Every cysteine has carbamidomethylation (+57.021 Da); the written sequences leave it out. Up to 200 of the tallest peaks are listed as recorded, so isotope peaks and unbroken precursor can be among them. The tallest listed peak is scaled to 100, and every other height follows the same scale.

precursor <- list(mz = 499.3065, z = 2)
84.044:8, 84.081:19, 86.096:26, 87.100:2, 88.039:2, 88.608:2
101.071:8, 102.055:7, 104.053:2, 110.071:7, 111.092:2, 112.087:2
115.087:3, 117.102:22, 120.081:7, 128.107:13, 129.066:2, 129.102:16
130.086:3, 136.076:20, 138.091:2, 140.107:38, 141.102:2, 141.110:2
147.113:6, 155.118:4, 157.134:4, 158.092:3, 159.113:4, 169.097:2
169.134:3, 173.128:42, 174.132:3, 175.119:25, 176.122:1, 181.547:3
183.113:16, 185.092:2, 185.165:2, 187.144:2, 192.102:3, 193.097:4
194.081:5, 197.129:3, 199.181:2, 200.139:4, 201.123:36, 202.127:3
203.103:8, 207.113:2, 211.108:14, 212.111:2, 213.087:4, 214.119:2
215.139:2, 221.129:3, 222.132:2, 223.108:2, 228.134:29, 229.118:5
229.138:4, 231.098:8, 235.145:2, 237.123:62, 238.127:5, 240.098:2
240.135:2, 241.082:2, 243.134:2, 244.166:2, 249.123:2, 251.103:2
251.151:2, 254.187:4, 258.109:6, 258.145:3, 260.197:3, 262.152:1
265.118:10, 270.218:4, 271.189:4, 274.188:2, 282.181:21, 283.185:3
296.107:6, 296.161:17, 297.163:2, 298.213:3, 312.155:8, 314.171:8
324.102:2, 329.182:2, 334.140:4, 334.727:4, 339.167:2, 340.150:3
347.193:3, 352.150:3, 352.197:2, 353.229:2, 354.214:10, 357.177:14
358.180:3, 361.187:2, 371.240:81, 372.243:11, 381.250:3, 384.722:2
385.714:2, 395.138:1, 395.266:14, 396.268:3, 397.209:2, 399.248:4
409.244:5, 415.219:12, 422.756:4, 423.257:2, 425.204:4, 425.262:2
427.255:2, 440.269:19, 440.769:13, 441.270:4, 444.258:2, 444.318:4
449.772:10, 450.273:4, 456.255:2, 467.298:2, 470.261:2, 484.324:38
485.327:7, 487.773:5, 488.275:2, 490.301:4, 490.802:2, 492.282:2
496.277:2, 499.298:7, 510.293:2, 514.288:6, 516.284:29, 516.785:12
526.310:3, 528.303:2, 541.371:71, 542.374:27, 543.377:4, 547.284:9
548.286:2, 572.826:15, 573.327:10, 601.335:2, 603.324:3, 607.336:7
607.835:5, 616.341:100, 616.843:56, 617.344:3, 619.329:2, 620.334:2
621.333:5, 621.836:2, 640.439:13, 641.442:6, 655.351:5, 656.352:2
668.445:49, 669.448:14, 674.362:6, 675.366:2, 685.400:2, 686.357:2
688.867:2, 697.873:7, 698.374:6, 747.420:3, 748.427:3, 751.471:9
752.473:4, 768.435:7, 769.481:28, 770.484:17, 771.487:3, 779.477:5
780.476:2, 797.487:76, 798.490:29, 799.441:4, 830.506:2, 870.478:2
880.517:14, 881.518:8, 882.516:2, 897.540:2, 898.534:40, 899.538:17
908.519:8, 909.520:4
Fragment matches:
- 84.044: Imm-E-H2O
- 86.096: Imm-L/I
- 87.100: Imm-L/I iso1
- 102.055: Imm-E
- 112.087: Imm-R-NH3
- 158.092: y1-NH3+
- 173.128: a2+
- 174.132: a2+ iso1
- 175.119: y1+
- 176.122: y1+ iso1
- 183.113: b2-H2O+
- 201.123: b2+
- 202.127: b2+ iso1
- 274.188: y2+
- 312.155: b3-H2O+
- 334.727: y5++
- 353.229: y3-H2O+
- 354.214: y3-NH3+
- 371.240: y3+
- 372.243: y3+ iso1
- 395.266: K(prop)IP internal
- 396.268: K(prop)IP internal iso1
- 397.209: TEK(prop)-H2O internal
- 399.248: y6++
- 409.244: EK(prop)I-H2O internal
- 415.219: TEK(prop) internal
- 427.255: EK(prop)I internal
- 449.772: y7++
- 450.273: y7++ iso1
- 467.298: y4-NH3+
- 484.324: y4+
- 485.327: y4+ iso1
- 490.301: precursor-H2O++
- 490.802: precursor-H2O++ iso1
- 496.277: b4-H2O+
- 514.288: b4+
- 528.303: TEK(prop)I internal
- 668.445: y5+
- 669.448: y5+ iso1
- 779.477: y6-H2O+
- 780.476: y6-H2O+ iso1
- 797.487: y6+
- 798.490: y6+ iso1
- 898.534: y7+
- 899.538: y7+ iso1
Best match: VTEK(prop)IPVR
Certainty: 90%
Mods: propionylation on K4
Elemental formula: C45H80N12O13
Error: +1.7 ppm
Cleavages seen: 7 of 7
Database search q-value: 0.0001
From protein: Heterogeneous nuclear ribonucleoprotein U (HNRNPU, Q00839)
Residues: 340-347
Species: Homo sapiens
Precursor neutral mass: 996.598 Da

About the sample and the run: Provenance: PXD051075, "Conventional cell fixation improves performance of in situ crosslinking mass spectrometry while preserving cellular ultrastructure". Organisms in this study: Escherichia coli and Homo sapiens. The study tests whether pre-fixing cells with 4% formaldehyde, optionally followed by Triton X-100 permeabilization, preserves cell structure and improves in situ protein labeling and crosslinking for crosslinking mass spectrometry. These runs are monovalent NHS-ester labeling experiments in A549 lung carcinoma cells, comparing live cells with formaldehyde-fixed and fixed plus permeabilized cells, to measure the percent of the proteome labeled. Sample details: strain: A549; material: cells; treatment: 4% formaldehyde fixation; dose: 1 mM labeling reagent; time: 30 min labeling; medium: Ham's F-12K with 10% FBS. The digestion used trypsin. Fragmentation was carried out by HCD, with Orbitrap Eclipse as the instrument.